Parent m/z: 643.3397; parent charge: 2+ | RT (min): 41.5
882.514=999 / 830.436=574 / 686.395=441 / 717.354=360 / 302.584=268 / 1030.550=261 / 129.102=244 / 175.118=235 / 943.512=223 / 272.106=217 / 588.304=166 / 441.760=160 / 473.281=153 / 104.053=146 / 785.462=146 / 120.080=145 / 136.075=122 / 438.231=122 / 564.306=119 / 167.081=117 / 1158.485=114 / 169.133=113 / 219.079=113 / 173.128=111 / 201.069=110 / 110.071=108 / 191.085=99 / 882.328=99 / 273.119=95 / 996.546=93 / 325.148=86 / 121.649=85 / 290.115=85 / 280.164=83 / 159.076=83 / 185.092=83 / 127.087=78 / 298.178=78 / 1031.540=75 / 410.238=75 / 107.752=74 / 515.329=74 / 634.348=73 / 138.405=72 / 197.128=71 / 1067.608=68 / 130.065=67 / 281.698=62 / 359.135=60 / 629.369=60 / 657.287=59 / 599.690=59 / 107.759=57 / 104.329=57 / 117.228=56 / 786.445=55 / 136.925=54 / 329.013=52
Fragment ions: imm(M) = 104.053, y1 = 175.118, a2 = 191.085, b2-H2O = 201.069, b2 = 219.079, b3-H2O = 272.106, int. SAN = 273.119, b3 = 290.115, y9++ = 441.760, y5 = 515.329, y6 = 629.369, y7 = 686.395, y8 = 785.462, y9 = 882.514, y10 = 996.546
Candidates:
  MSANPVGNGGLLR	0.99
Precursor mass error: +3.1 ppm; Share of listed intensity explained: 37%; Bond coverage: 8 of 12; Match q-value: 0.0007; Order not fixed by the main ion series: M1-S2, G9-L12
Probable co-eluting peptide: TGPSLLEDQVAR, 2+, precursor 643.34. Ions: b2 = 159.076, y4 = 473.281, y5 = 588.304, y6 = 717.354, y7 = 830.436, y8 = 943.512, y9 = 1030.550

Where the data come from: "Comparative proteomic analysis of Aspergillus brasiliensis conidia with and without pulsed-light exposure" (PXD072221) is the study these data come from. This sample is of Aspergillus brasiliensis CBS 101740 origin. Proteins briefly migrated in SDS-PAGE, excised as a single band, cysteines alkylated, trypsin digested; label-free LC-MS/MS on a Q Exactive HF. Sample conditions: strain: CBS 101740; material: conidia; treatment: untreated control; dose: 0 J/cm2. Enzymatic digestion was performed using trypsin. Mass spectrometer: Q Exactive HF.